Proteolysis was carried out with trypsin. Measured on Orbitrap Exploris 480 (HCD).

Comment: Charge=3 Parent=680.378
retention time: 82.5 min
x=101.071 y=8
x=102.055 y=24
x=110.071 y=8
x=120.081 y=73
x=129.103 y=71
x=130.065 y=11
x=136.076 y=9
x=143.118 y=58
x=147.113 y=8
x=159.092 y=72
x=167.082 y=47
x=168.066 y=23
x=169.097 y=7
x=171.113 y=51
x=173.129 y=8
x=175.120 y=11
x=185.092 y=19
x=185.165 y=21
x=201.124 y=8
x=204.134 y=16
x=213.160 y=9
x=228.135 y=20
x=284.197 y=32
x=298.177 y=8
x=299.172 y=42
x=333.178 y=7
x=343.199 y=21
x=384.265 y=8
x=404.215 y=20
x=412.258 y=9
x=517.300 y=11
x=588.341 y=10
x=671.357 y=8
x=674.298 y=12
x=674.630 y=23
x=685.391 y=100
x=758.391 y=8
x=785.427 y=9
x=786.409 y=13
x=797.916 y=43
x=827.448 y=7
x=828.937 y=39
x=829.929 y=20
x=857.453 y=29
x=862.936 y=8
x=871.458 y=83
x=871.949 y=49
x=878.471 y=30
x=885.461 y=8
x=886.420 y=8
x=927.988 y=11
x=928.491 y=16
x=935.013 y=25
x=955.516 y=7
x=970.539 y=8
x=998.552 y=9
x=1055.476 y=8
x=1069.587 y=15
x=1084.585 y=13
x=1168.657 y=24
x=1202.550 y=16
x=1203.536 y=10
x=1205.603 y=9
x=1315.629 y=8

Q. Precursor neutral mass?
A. Take the m/z, subtract 1.00728, multiply what remains by 3, and you get 2038.112 Da.

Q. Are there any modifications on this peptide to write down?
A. No reportable modification.

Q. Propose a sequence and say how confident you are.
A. AVIVSEVEKNVWPAIAEGK
Conf.: secure
Alternative assignments: none close

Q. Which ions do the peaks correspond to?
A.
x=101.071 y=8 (unassigned)
x=102.055 y=24 (immonium E)
x=110.071 y=8 (unassigned)
x=120.081 y=73 (unassigned)
x=129.103 y=71 (y1-H2O)
x=130.065 y=11 (unassigned)
x=136.076 y=9 (unassigned)
x=143.118 y=58 (a2)
x=147.113 y=8 (y1)
x=159.092 y=72 (immonium W)
x=167.082 y=47 (unassigned)
x=168.066 y=23 (unassigned)
x=169.097 y=7 (int(PA))
x=171.113 y=51 (b2)
x=173.129 y=8 (unassigned)
x=175.120 y=11 (unassigned)
x=185.092 y=19 (unassigned)
x=185.165 y=21 (int(VI-CO))
x=201.124 y=8 (unassigned)
x=204.134 y=16 (y2)
x=213.160 y=9 (int(VI))
x=228.135 y=20 (unassigned)
x=284.197 y=32 (b3)
x=298.177 y=8 (unassigned)
x=299.172 y=42 (unassigned)
x=333.178 y=7 (y3)
x=343.199 y=21 (y7²⁺)
x=384.265 y=8 (unassigned)
x=404.215 y=20 (y4)
x=412.258 y=9 (unassigned)
x=517.300 y=11 (y5)
x=588.341 y=10 (y6)
x=671.357 y=8 (y12²⁺)
x=674.298 y=12 (unassigned)
x=674.630 y=23 (unassigned)
x=685.391 y=100 (y7)
x=758.391 y=8 (unassigned)
x=785.427 y=9 (y14²⁺)
x=786.409 y=13 (unassigned)
x=797.916 y=43 (unassigned)
x=827.448 y=7 (b8)
x=828.937 y=39 (y15²⁺)
x=829.929 y=20 (unassigned)
x=857.453 y=29 (unassigned)
x=862.936 y=8 (unassigned)
x=871.458 y=83 (unassigned)
x=871.949 y=49 (unassigned)
x=878.471 y=30 (y16²⁺)
x=885.461 y=8 (unassigned)
x=886.420 y=8 (unassigned)
x=927.988 y=11 (unassigned)
x=928.491 y=16 (unassigned)
x=935.013 y=25 (y17²⁺)
x=955.516 y=7 (unassigned)
x=970.539 y=8 (y9)
x=998.552 y=9 (unassigned)
x=1055.476 y=8 (unassigned)
x=1069.587 y=15 (b10)
x=1084.585 y=13 (y10)
x=1168.657 y=24 (b11)
x=1202.550 y=16 (unassigned)
x=1203.536 y=10 (unassigned)
x=1205.603 y=9 (unassigned)
x=1315.629 y=8 (unassigned)

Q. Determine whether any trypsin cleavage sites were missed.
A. Yes: after K9 (1 in all).

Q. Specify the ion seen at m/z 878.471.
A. Peak at m/z 878.471, assigned y16²⁺: the last 16 residues (VSEVEKNVWPAIAEGK), charge 2+.

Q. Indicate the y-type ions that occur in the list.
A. y1, y2, y3, y4, y5, y6, y7, y9, y10, y12, y14, y15, y16 and y17.